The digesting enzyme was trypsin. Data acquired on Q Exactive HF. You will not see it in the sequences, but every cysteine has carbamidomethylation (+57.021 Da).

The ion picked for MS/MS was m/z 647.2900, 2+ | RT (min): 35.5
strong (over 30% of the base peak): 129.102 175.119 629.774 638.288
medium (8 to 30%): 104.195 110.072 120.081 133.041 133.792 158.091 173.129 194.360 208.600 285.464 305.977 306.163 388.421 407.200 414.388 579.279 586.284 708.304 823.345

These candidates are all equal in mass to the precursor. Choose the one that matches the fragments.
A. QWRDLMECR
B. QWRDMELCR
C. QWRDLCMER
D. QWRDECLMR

Choose D, QWRDECLMR. Matches among the b and y ions: 4 for A, 4 for B, 4 for C and 6 for D.

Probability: 0.90
Peak assignments: 175.12 y1, 306.16 y2, 579.28 y4, 708.30 y5, 823.35 y6, 586.28 b4, 158.09 y1-NH3, 638.29 prec-H2O^2